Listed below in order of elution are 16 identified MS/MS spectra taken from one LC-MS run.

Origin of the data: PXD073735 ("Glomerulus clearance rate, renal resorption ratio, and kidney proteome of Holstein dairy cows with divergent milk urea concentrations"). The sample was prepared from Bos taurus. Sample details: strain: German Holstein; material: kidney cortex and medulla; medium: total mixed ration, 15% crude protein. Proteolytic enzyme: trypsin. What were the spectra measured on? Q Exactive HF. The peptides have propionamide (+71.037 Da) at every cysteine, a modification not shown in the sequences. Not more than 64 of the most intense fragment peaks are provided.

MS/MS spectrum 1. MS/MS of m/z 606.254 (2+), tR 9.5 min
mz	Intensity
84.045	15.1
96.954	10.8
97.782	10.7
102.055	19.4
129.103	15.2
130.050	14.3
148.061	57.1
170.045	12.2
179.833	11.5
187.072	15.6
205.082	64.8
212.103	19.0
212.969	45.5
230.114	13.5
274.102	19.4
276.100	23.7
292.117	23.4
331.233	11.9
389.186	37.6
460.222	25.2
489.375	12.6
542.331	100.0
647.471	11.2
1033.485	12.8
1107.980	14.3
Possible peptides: {"QTTGDTQTSSGE": "fairly high"}
Share of listed intensity explained: 42%; From protein: Golgi apparatus membrane protein TVP23 homolog B (TVP23B, Q29S14); Precursor neutral mass: 1210.493 Da; Residues the ladder does not order: Q1-T2, T3-S9
Fragment matches:
84.045,imm. E-H2O
102.055,imm. E
130.050,y1-H2O
148.061,y1
187.072,y2-H2O
205.082,y2
212.103,b2-H2O
230.114,b2
274.102,y3-H2O
292.117,y3

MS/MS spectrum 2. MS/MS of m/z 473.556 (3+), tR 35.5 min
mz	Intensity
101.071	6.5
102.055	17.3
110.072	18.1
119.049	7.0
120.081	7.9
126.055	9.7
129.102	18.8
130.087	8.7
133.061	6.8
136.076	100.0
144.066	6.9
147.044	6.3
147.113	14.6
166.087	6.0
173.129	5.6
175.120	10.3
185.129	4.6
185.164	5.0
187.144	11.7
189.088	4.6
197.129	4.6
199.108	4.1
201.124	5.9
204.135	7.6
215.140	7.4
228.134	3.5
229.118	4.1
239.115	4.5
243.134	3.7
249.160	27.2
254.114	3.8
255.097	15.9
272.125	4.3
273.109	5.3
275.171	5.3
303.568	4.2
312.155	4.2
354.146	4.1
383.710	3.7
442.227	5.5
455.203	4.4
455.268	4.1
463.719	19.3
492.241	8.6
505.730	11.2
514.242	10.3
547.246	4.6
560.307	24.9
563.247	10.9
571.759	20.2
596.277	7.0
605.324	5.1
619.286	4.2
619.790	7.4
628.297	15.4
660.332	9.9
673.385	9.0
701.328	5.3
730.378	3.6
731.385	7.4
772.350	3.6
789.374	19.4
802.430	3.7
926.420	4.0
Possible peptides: {"YIDTHELREEN": "high"}
Share of listed intensity explained: 54%; From protein: Leucine rich repeat containing 19 (LRRC19, A0ABI0P103); Precursor neutral mass: 1417.646 Da; Residues the ladder does not order: R8-E10
Fragment matches:
102.055,imm. E
110.072,imm. H
133.061,y1
136.076,imm. Y
201.124,internal ID-CO
215.140,internal EL-CO
229.118,internal ID
239.115,internal TH
243.134,internal EL
249.160,a2
455.203,y7-NH3²⁺
463.719,y7²⁺
505.730,y8-NH3²⁺
514.242,y8²⁺
547.246,y4
563.247,y9-NH3²⁺
571.759,y9²⁺
619.286,y10-H2O²⁺
619.790,y10-NH3²⁺
628.297,y10²⁺
660.332,y5
772.350,y6-NH3
789.374,y6
926.420,y7

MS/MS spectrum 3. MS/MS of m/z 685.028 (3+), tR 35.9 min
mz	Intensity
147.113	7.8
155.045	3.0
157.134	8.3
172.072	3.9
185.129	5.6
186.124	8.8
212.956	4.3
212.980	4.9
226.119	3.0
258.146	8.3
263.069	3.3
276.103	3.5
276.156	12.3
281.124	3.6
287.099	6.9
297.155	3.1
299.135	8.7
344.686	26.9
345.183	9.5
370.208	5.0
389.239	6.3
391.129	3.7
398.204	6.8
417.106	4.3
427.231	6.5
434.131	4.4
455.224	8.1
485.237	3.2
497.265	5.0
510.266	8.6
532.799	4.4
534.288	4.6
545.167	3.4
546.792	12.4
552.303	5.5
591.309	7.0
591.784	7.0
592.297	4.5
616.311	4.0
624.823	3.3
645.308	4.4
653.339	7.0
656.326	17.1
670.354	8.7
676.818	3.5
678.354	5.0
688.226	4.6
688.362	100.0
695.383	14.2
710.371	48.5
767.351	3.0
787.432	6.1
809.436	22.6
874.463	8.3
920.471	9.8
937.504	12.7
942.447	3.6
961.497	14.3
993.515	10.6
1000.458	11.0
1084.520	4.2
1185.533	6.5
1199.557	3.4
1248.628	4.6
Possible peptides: {"GKPQANVPSNVSSVPGGSGVSK": "fairly high"}
Share of listed intensity explained: 50%; Precursor neutral mass: 2052.062 Da; Residues the ladder does not order: G1-K2, P3-V7, P8-N10, G17-S21
Fragment matches:
147.113,y1
186.124,b2
226.119,internal PQ
281.124,internal PSN-H2O
297.155,internal PQA
299.135,internal PSN
344.686,y8²⁺
398.204,internal NVPS
455.224,internal PGGSGV
485.237,internal PSNVS
497.265,b10²⁺
510.266,internal PQANV
534.288,y6
546.792,b11²⁺
591.309,y7
624.823,b13-H2O²⁺
670.354,y8-H2O
678.354,b7-NH3
688.362,y8
695.383,b7
787.432,y9
874.463,y10
961.497,y11
993.515,b10
1248.628,b13-H2O
Probably co-isolated: GNDM(ox)QVGTYIEK/2 at m/z 685.81, with b2 172.072, y2 276.156, b3 287.099, y3 389.239, b4 434.131, y4 552.303, y6 710.371, y7 809.436, y8 937.504, y10 1199.557

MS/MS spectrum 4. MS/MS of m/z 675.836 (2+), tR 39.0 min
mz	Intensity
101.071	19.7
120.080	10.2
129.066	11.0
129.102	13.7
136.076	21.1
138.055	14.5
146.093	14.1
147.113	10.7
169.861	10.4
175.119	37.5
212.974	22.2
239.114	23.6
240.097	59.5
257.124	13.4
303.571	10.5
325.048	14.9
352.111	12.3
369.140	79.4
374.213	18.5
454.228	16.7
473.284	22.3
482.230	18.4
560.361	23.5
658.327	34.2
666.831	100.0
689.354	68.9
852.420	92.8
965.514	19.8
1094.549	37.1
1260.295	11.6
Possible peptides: {"QQELYSEVQAR": "high"}
Share of listed intensity explained: 73%; From protein: Plectin (PLEC, A0A3Q1MRS3); Precursor neutral mass: 1349.657 Da; Residues the ladder does not order: S6-E7, Q9-A10
Fragment matches:
101.071,a1
136.076,imm. Y
175.119,y1
239.114,b2-H2O
240.097,b2-NH3
257.124,b2
369.140,b3-NH3
374.213,y3
473.284,y4
482.230,b4-NH3
666.831,precursor-H2O²⁺
689.354,y6
852.420,y7
965.514,y8
1094.549,y9

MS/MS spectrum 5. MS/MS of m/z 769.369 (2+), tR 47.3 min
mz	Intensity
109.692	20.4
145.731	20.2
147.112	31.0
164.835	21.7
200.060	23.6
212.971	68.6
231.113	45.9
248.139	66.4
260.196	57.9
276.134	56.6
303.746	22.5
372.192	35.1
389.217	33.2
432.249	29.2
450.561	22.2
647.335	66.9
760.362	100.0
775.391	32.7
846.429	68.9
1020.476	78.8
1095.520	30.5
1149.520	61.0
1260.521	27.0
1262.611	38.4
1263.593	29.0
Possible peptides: {"QFLECAQSQGDLK": "high"}
Share of listed intensity explained: 72%; Precursor neutral mass: 1536.723 Da; Residues the ladder does not order: Q1-F2, S8-Q9, G10-D11
Fragment matches:
147.112,y1
248.139,a2
260.196,y2
276.134,b2
372.192,b3-NH3
389.217,b3
432.249,y4
647.335,y6
760.362,precursor-H2O²⁺
775.391,y7
846.429,y8
1020.476,y9
1149.520,y10
1260.521,b11-H2O
1262.611,y11

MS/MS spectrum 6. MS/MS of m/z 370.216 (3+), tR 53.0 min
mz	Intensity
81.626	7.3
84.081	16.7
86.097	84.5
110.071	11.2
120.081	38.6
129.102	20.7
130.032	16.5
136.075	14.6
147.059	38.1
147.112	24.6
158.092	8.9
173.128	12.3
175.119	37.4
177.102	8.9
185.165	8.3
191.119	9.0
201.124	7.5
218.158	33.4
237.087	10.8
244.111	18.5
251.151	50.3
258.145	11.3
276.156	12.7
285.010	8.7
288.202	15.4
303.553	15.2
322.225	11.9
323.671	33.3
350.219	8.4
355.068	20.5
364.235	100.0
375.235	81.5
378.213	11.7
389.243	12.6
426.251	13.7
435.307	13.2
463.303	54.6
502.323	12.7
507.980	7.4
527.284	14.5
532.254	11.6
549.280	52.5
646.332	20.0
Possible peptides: {"IHLVPCSLR": "high"}
Share of listed intensity explained: 59%; From protein: Aromatic-L-amino-acid decarboxylase (DDC, P27718); Precursor neutral mass: 1107.626 Da; Residues the ladder does not order: I1-H2
Fragment matches:
86.097,imm. L/I
110.071,imm. H
158.092,y1-NH3
173.128,internal SL-CO
175.119,y1
201.124,internal SL
251.151,b2
288.202,y2
323.671,y5²⁺
350.219,internal HLV
364.235,b3
375.235,y3
435.307,a4
463.303,b4
532.254,y4-NH3
549.280,y4
646.332,y5

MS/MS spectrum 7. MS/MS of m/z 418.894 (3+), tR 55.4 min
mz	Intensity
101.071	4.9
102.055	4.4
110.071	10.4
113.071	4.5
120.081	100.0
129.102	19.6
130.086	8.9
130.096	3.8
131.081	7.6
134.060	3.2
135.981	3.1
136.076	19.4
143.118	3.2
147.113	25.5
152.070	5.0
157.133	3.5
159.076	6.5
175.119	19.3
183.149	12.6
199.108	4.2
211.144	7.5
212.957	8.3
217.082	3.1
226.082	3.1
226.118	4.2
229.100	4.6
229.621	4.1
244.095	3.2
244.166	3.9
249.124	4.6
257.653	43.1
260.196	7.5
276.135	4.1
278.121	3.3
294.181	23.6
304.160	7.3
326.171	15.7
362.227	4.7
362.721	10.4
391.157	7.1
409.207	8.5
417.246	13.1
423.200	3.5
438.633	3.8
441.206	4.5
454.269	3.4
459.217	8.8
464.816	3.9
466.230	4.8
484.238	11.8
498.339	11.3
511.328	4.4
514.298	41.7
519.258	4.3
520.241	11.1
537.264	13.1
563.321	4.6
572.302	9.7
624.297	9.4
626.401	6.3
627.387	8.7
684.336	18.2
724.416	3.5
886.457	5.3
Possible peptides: {"GTPLDTGVPLER": "high"}
Share of listed intensity explained: 29%; From protein: Pyruvate carboxylase, mitochondrial (PC, Q29RK2); Precursor neutral mass: 1253.660 Da; Residues the ladder does not order: G1-T2, P3-L4, T6-V8
Fragment matches:
102.055,imm. E
131.081,a2
159.076,b2
175.119,y1
257.653,y4²⁺
304.160,y2
326.171,internal PLD
417.246,y3
466.230,b5-H2O
484.238,b5
514.298,y4
624.297,b7-H2O
886.457,y8
Probably co-isolated: NKDTLFQDFK/3 at m/z 419.22, with y1 147.113, y2 294.181, y3 409.207, b4 459.217, y4 537.264, b5 572.302, y5 684.336

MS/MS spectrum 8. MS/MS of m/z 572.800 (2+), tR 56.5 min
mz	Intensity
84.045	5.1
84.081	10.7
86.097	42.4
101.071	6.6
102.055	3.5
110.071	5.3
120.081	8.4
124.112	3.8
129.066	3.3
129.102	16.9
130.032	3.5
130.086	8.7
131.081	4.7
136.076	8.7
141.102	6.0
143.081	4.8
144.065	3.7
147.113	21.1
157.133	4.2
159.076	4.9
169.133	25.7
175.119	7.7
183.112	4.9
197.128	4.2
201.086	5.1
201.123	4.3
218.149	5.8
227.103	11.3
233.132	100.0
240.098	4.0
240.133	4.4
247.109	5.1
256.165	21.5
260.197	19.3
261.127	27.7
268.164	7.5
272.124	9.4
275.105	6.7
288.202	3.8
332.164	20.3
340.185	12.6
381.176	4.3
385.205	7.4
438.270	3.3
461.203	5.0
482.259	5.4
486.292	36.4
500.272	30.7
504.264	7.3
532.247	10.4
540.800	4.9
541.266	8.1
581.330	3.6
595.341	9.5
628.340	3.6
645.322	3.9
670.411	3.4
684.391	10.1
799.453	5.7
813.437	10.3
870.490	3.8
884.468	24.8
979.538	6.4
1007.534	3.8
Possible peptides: {"M(ox)LAEPHFKR": "fairly high"}
Share of listed intensity explained: 43%; From protein: GDH/6PGL endoplasmic bifunctional protein (SPSB1, A0AAA9SPV0); Precursor neutral mass: 1143.585 Da; Residues the ladder does not order: M1-L2, P5-K8
Fragment matches:
84.045,imm. E-H2O
84.081,imm. K-NH3
86.097,imm. L/I
102.055,imm. E
110.071,imm. H
120.081,imm. F
175.119,y1
197.128,b2-CH4SO
233.132,a2
261.127,b2
268.164,b3-CH4SO
332.164,b3
461.203,b4
540.800,precursor-CH4SO²⁺
684.391,y5
813.437,y6
884.468,y7
979.538,y8-H2O

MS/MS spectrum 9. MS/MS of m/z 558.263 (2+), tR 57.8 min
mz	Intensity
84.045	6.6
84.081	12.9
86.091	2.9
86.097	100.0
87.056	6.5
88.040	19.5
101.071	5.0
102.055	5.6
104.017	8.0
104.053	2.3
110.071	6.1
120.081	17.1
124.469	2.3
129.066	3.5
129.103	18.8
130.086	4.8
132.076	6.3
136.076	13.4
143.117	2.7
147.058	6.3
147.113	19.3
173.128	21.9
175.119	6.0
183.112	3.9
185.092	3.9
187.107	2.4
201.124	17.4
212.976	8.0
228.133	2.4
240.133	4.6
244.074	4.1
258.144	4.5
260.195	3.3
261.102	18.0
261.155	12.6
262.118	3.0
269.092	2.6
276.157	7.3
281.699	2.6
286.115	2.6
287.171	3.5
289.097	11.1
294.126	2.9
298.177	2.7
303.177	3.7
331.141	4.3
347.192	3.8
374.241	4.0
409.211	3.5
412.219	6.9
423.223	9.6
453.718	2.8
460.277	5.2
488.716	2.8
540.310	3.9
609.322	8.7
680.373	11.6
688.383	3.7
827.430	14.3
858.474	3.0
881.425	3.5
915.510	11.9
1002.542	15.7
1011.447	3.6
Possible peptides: {"NCFASVFEK": "high"}
Share of listed intensity explained: 30%; From protein: Actin-related protein 2/3 complex subunit 2 (ARPC2, Q3MHR7); Precursor neutral mass: 1114.511 Da; Residues the ladder does not order: N1-C2, F3-A4, S5-V6
Fragment matches:
84.045,imm. E-H2O
84.081,imm. K-NH3
87.056,a1
102.055,imm. E
120.081,imm. F
129.103,y1-H2O
130.086,y1-NH3
147.113,y1
258.144,y2-H2O
261.102,a2
276.157,y2
289.097,b2
423.223,y3
609.322,y5
827.430,y7
Probably co-isolated: ISGGLEVLAEK/2 at m/z 558.32, with b2 201.124, y3 347.192, y4 460.277, y6 688.383, y9 915.510, y10 1002.542

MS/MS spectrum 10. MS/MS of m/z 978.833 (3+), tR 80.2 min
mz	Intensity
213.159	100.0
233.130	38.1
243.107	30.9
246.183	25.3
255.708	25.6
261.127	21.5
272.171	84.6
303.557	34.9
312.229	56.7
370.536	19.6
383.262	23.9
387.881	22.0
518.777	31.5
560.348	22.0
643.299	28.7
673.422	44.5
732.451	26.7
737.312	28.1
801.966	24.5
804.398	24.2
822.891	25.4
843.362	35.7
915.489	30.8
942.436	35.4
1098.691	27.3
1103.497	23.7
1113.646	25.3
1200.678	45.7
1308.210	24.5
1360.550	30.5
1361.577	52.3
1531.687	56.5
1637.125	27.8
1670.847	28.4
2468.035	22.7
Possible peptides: {"M(ox)IGGQPQDVIFTSGGTESNNLVIQSVVK": "fairly high"}
Share of listed intensity explained: 27%; From protein: Selenocysteine lyase (SCLY, A2VDS1); Precursor neutral mass: 2933.477 Da; Residues the ladder does not order: M1-I2, G3-D8, I10-E17, N19-V22, Q24-V26, V27-K28
Fragment matches:
233.130,a2
243.107,internal GGQ
246.183,y2
261.127,b2
560.348,y5
673.422,y6
843.362,b8
942.436,b9
1113.646,y10
1200.678,y11

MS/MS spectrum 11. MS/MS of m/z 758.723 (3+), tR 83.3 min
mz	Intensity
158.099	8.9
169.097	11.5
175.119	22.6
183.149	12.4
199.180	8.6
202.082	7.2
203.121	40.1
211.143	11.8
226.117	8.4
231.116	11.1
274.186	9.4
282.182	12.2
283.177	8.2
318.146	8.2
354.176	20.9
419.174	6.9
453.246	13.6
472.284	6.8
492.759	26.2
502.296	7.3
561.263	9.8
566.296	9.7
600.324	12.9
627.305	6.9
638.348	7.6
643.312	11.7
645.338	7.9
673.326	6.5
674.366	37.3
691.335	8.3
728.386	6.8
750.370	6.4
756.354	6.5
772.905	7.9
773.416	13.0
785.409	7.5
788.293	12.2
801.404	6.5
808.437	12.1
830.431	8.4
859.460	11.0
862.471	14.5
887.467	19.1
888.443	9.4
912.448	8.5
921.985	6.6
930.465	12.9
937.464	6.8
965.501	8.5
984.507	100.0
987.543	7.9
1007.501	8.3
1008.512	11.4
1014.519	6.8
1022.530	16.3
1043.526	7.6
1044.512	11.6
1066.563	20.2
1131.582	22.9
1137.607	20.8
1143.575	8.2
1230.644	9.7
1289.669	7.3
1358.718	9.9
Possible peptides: {"SASQGFLPGAQVFPGGVLEAADR": "fairly high"}
Share of listed intensity explained: 39%; From protein: Acyl-coenzyme A diphosphatase NUDT19 (NUDT19, A0A3Q1M899); Precursor neutral mass: 2273.147 Da; Residues the ladder does not order: S1-L7, P8-A10, V17-L18, E19-D22
Fragment matches:
175.119,y1
226.117,internal PGA
354.176,internal PGAQ
453.246,internal PGAQV
492.759,y10²⁺
561.263,y5
566.296,y11²⁺
673.326,b7-H2O
691.335,b7
773.416,y7
830.431,y8
887.467,y9
984.507,y10
1044.512,b11
1131.582,y11
1143.575,b12
1230.644,y12
1358.718,y13

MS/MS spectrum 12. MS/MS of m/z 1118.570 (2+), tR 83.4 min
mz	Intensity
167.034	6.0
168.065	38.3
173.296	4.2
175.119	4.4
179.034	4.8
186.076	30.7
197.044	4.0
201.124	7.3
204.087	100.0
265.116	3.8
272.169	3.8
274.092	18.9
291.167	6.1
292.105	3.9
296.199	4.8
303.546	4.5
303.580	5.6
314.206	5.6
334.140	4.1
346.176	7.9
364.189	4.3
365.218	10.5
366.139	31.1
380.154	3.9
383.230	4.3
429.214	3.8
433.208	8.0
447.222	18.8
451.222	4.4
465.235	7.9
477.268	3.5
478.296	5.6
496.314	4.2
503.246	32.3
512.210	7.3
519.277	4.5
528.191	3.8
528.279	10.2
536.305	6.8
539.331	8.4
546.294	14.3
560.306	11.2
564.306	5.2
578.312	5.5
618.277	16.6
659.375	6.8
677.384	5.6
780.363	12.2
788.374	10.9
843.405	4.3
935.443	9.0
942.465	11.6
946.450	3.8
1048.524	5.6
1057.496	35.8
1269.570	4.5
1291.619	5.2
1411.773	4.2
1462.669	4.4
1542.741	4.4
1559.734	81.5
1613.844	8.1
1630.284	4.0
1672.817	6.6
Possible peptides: {"VTYSLLPGNGADIFAVDPDSGK": "fairly high"}
Share of listed intensity explained: 42%; From protein: Cadherin related family member 2 (CDHR2, A0ABI0NJ88); Precursor neutral mass: 2235.125 Da; Residues the ladder does not order: V1-T2, G8-N9, G10-D12, A15-V16, P18-D19, S20-K22
Fragment matches:
201.124,b2
291.167,y3
296.199,internal SLL-H2O
314.206,internal SLL
346.176,b3-H2O
364.189,b3
433.208,b4-H2O
447.222,internal ADIF
451.222,b4
465.235,internal TYSL
477.268,internal YSLL
503.246,y5
512.210,internal PGNGAD
536.305,a5
546.294,b5-H2O
564.306,b5
618.277,y6
659.375,b6-H2O
677.384,b6
780.363,y16²⁺
788.374,y8
935.443,y9
1048.524,y10
1291.619,y13
1462.669,y15
1559.734,y16
1672.817,y17

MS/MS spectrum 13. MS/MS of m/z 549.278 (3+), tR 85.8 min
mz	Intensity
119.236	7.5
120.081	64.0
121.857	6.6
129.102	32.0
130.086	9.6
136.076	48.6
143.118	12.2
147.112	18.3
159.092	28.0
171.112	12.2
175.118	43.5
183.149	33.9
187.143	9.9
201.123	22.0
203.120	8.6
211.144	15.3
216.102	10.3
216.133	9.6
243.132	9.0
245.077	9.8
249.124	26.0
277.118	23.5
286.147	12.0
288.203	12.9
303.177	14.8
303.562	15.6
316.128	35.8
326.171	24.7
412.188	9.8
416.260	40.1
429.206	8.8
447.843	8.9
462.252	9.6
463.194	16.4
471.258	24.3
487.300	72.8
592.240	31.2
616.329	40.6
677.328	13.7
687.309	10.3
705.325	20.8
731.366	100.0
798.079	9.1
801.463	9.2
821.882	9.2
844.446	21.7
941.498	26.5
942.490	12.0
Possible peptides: {"FEWELPLDEALQR": "high"}
Share of listed intensity explained: 72%; From protein: Extended synaptotagmin-1 (ESYT1, A0AAF6DMB5); Precursor neutral mass: 1644.812 Da; Residues the ladder does not order: F1-E2
Fragment matches:
120.081,imm. F
159.092,imm. W
175.118,y1
183.149,internal LP-CO
211.144,internal LP
243.132,internal EL
245.077,internal DE
249.124,a2
277.118,b2
286.147,y2-NH3
303.177,y2
316.128,internal EW
326.171,internal PLD
416.260,y3
462.252,y8-H2O²⁺
463.194,b3
471.258,y8²⁺
487.300,y4
592.240,b4
616.329,y5
677.328,a5
687.309,b5-H2O
705.325,b5
731.366,y6
844.446,y7
941.498,y8

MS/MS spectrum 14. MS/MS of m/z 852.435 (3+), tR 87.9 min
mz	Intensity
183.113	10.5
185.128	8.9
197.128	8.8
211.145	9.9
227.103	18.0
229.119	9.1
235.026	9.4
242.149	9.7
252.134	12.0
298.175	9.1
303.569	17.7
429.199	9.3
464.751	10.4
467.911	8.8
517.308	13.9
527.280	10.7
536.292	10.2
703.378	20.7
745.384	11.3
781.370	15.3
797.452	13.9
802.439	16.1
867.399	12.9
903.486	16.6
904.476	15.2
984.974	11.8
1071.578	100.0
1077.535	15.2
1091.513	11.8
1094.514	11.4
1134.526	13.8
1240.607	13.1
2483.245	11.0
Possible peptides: {"FQDAVLANSFFIMPATVADATAVR": "fairly high"}
Share of listed intensity explained: 45%; From protein: Ubiquitin protein ligase E3 component n-recognin 4 (UBR4, A0AAA9TU63); Precursor neutral mass: 2554.283 Da; Residues the ladder does not order: F1-A7, N8-F11, I12-M13, P14-A15, A18-D19, A20-R24
Fragment matches:
185.128,internal LA
517.308,y5
527.280,y11-H2O²⁺
536.292,y11²⁺
703.378,y7
745.384,b7
802.439,y8
903.486,y9
1071.578,y11
1240.607,b11

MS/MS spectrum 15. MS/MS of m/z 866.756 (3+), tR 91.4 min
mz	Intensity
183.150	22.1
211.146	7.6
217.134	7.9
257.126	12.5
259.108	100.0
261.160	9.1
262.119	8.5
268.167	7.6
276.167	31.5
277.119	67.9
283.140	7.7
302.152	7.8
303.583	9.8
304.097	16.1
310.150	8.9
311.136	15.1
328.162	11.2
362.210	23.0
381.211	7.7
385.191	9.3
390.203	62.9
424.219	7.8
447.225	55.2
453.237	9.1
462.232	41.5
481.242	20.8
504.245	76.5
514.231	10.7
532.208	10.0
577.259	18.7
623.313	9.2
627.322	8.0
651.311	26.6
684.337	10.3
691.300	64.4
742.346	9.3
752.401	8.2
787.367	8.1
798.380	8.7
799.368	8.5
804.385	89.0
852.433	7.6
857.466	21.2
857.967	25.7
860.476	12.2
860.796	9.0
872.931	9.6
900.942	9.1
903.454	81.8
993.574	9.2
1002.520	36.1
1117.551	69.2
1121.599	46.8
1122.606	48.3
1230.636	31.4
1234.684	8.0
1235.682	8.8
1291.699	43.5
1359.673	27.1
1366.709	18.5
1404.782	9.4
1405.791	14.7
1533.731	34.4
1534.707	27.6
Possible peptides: {"(ac)-SFLGGFFGPICEIDVVLNDGETR": "high"}
Share of listed intensity explained: 69%; From protein: Vacuolar protein sorting-associated protein 26A (VPS26A, Q0VD53); Precursor neutral mass: 2597.246 Da; Residues the ladder does not order: S1-F2, G8-I10, G20-E21, T22-R23
Fragment matches:
183.150,internal PI-CO
211.146,internal PI
259.108,b2-H2O
261.160,internal FL
262.119,internal GGF
268.167,internal GPI
276.167,y2
277.119,b2
302.152,internal FGP
304.097,internal CE
362.210,a3
385.191,internal PIC
390.203,b3
447.225,b4
462.232,y4
504.245,b5
514.231,internal PICE
532.208,internal CEID
577.259,y5
627.322,internal PICEI
651.311,b6
691.300,y6
742.346,internal PICEID
798.380,b7
804.385,y7
900.942,y16²⁺
903.454,y8
1002.520,y9
1117.551,y10
1230.636,y11
1359.673,y12
1533.731,y13

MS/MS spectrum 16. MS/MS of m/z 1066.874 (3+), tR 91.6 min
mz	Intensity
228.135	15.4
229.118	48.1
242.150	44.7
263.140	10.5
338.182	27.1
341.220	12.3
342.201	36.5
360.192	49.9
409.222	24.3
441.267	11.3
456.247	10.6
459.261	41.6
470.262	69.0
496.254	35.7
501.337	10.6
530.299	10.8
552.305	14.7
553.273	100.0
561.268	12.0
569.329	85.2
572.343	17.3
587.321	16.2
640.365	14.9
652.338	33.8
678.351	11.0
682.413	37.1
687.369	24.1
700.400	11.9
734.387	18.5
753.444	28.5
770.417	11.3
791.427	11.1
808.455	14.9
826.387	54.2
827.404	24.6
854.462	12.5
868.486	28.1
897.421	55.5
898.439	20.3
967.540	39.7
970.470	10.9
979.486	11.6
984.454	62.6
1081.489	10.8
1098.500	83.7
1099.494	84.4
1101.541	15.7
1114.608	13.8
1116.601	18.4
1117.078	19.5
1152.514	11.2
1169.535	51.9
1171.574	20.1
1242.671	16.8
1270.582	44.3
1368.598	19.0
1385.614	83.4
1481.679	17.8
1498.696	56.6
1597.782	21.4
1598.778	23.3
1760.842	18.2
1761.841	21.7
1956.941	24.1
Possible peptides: {"DILQVLADVFGAPVYVIDTANSACVGSAYR": "high"}
Share of listed intensity explained: 84%; From protein: Xylulose kinase (XYLB, Q3SYZ6); Precursor neutral mass: 3197.600 Da; Residues the ladder does not order: D1-I2, G11-A12, P13-V14, Y29-R30
Fragment matches:
228.135,internal QV
229.118,b2
242.150,internal LQ
263.140,internal VY
338.182,y2
341.220,internal LQV
342.201,b3
360.192,internal PVY
409.222,y3
459.261,internal PVYV
470.262,b4
496.254,y4
552.305,b5-NH3
553.273,y5
569.329,b5
572.343,internal PVYVI
652.338,y6
682.413,b6
687.369,internal PVYVID
753.444,b7
826.387,y7
868.486,b8
897.421,y8
967.540,b9
970.470,y18-NH3²⁺
984.454,y9
1081.489,y10-NH3
1098.500,y10
1099.494,y10 M+1
1114.608,b10
1152.514,y11-NH3
1169.535,y11
1242.671,b12
1270.582,y12
1368.598,y13-NH3
1385.614,y13
1481.679,y14-NH3
1498.696,y14
1597.782,y15
1598.778,y15 M+1
1760.842,y16
1761.841,y16 M+1
1956.941,y18